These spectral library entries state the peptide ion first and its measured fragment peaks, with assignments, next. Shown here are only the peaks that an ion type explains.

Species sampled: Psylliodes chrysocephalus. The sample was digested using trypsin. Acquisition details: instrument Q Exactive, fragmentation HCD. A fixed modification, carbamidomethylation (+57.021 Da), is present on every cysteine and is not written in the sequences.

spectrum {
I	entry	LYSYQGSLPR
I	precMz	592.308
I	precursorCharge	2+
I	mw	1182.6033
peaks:
84.045 | 3 <imm. Q-NH3>; 86.097 | 64 <imm. L/I>; 101.071 | 6 <imm. Q>; 136.076 | 82 <imm. Y>; 175.118 | 7 <y1>; 186.088 | 2 <int QG>; 201.122 | 5 <int SL>; 223.108 | 16 <int YS-CO>;
249.160 | 100 <a2>; 251.102 | 11 <int YS>; 255.145 | 6 <y2-NH3>; 272.171 | 16 <y2>; 273.118 | 2 <int QGS>; 277.154 | 31 <b2>; 292.128 | 6 <int YQ>; 329.185 | 6 <y6 2+>;
346.175 | 10 <b3-H2O>; 364.185 | 13 <b3>; 379.160 | 2 <int SYQ>; 385.253 | 2 <y3>; 472.285 | 5 <y4>; 509.240 | 2 <b4-H2O>; 529.309 | 44 <y5>; 583.303 | 2 <p-H2O 2+>;
583.798 | 2 <p-NH3 2+>; 640.341 | 3 <y6-NH3>; 657.367 | 38 <y6>; 820.428 | 22 <y7>; 890.434 | 2 <y8-NH3>; 907.463 | 97 <y8>; 1070.528 | 11 <y9>
}
Probability correct: 0.99

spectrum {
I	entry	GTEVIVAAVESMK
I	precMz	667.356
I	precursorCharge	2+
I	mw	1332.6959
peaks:
102.055 | 18 <imm. E>; 129.102 | 14 <y1-H2O>; 130.086 | 6 <y1-NH3>; 131.082 | 14 <a2>; 141.066 | 40 <b2-H2O>; 147.113 | 10 <y1>; 159.076 | 31 <b2>; 171.113 | 7 <int VA>;
185.165 | 15 <int VI-CO>; 201.123 | 15 <int EV-CO>; 213.160 | 12 <int VI>; 229.118 | 20 <int EV>; 242.150 | 14 <int VAA>; 270.108 | 93 <b3-H2O>; 278.154 | 7 <y2>; 288.118 | 87 <b3>;
330.166 | 4 <int TEV>; 341.220 | 5 <int VAAV>; 355.235 | 5 <int IVAA>; 359.193 | 26 <a4>; 365.184 | 36 <y3>; 369.176 | 19 <b4-H2O>; 371.190 | 5 <int AAVE>; 387.187 | 73 <b4>;
472.277 | 11 <a5>; 476.218 | 9 <y4-H2O>; 482.262 | 13 <b5-H2O>; 494.227 | 23 <y4>; 500.273 | 17 <b5>; 581.331 | 5 <b6-H2O>; 593.296 | 20 <y5>; 664.333 | 42 <y6>;
735.370 | 77 <y7>; 834.439 | 100 <y8>; 947.523 | 76 <y9>; 1046.592 | 19 <y10>
}
Probability correct: 0.99

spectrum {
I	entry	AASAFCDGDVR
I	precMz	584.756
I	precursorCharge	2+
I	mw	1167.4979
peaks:
115.087 | 48 <a2>; 120.081 | 39 <imm. F>; 131.081 | 14 <int AS-CO>; 143.081 | 64 <b2>; 159.076 | 21 <int AS>; 175.119 | 17 <y1>; 191.118 | 10 <int AF-CO>; 212.103 | 62 <b3-H2O>;
219.112 | 5 <int AF>; 230.114 | 43 <b3>; 274.187 | 100 <y2>; 283.140 | 44 <b4-H2O>; 301.149 | 14 <b4>; 308.105 | 5 <int FC>; 361.152 | 9 <y6 2+>; 377.179 | 3 <int ASAF>;
434.684 | 41 <y7 2+>; 446.236 | 31 <y4>; 504.714 | 5 <y9-H2O 2+>; 561.262 | 41 <y5>; 704.267 | 3 <y6-NH3>; 721.293 | 95 <y6>; 868.361 | 85 <y7>; 939.399 | 34 <y8>;
1026.433 | 34 <y9>
}
Probability correct: 0.99

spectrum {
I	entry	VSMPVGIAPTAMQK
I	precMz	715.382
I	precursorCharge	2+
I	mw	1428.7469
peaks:
104.053 | 67 <imm. M>; 129.102 | 30 <y1-H2O>; 130.086 | 14 <y1-NH3>; 147.113 | 30 <y1>; 187.107 | 24 <b2>; 254.150 | 29 <int PVG>; 300.136 | 22 <b3-H2O>; 328.169 | 12 <int MPV>;
406.212 | 13 <y3>; 438.271 | 18 <int PVGIA>; 496.258 | 17 <b5-H2O>; 556.810 | 86 <y11 2+>; 622.329 | 17 <y12 2+>; 675.350 | 84 <y6>; 706.862 | 46 <p-NH3 2+>; 746.387 | 75 <y7>;
859.471 | 17 <y8>; 916.492 | 100 <y9>; 1015.561 | 28 <y10>; 1112.612 | 61 <y11>
}
Probability correct: 0.99